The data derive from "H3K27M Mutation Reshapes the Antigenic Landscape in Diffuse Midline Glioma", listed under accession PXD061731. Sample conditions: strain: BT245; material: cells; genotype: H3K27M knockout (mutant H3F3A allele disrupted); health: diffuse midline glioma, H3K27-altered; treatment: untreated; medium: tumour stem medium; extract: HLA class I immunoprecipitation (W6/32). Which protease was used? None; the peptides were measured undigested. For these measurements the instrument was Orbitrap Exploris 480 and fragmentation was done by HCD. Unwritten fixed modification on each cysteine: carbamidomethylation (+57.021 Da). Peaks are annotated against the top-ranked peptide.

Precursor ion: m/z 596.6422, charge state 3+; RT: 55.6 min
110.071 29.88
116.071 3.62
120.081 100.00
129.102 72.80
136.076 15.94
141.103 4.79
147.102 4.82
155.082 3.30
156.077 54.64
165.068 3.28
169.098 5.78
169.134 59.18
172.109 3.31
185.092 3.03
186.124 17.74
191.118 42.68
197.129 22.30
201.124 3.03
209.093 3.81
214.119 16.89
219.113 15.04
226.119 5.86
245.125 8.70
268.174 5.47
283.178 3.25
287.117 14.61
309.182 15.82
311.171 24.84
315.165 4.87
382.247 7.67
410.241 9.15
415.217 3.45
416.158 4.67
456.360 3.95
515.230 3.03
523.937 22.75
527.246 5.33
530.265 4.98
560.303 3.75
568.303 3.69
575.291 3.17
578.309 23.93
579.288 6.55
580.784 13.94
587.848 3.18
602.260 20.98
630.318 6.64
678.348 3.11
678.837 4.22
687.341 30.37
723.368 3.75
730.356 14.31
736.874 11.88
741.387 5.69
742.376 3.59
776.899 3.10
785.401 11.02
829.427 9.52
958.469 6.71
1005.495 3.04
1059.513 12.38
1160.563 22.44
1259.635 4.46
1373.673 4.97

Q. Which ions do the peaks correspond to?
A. 156.077 y1 +H, 287.117 y2 +M, 416.158 y3 +E, 515.230 y4 +V, 602.260 y5 +S, 730.356 y6 +K, 829.427 y7 +V, 415.217 y7++, 958.469 y8 +E, 1059.513 y9 +T, 530.265 y9++, 1160.563 y10 +T, 580.784 y10++, 1259.635 y11 +V, 630.318 y11++, 1373.673 y12 +N, 687.341 y12++, 736.874 y13++ +V, 785.401 y14++ +P, 523.937 y14+++, 219.113 b2 +FA, 191.118 a2, 141.103 int. AP-CO, 169.098 int. AP, 169.134 int. PV-CO, 186.124 int. VN-CO, 197.129 int. PV, 201.124 int. VT, 214.119 int. VN, 311.171 int. PVN, 315.165 int. NVT, 410.241 int. PVNV, 110.071 H immonium, 120.081 F immonium

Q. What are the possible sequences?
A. FAPVNVTTEVKSVEMH
Chance of being right: 99%